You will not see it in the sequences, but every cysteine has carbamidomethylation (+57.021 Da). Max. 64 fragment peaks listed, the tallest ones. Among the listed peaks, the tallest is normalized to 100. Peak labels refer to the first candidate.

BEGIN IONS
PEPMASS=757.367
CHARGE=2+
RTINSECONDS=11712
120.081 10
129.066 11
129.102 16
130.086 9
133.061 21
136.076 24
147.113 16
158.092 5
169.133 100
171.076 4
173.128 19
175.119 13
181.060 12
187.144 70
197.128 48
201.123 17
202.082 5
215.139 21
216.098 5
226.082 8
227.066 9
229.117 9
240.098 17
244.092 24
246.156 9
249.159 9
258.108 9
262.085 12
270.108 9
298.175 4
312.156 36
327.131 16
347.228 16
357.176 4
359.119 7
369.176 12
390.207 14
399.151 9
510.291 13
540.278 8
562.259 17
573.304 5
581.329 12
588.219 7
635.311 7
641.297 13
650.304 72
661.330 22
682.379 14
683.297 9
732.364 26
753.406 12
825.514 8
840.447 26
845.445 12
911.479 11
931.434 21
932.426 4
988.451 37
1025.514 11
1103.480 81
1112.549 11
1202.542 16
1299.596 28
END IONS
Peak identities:
* 175.119 = y1
* 540.278 = y4
* 931.434 = y7
* 988.451 = y8
* 1103.480 = y9
* 1202.542 = y10
* 1299.596 = y11
* 650.304 = y11^2
* 215.139 = b2
* 158.092 = y1-NH3
* 641.297 = y11-H2O^2
* 197.128 = b2-H2O
* 187.144 = a2
* 270.108 = int DGP
* 312.156 = int PVD
* 369.176 = int PVDG
* 136.076 = imm. Y
First choice: TIPVDGPYMTYTR
Match probability: 90%
Modified residues: none | Formula: C68H104N16O21S | Explained intensity: 44% | Bond coverage: 7 of 12 | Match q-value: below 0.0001 | From protein: Aldehyde dehydrogenase domain-containing protein (TRIADDRAFT_37388, B3RSM8) | Protein positions: 137-149 | Neutral mass: 1512.719 Da | Order taken from the database: T1-I2, P7-M9, T10-T12

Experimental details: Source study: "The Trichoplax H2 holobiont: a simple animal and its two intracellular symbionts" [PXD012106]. Species sampled: Trichoplax sp. H2. Sample details: material: whole animals. Protease: trypsin. Instrument used: Q Exactive. Fragmentation used: HCD.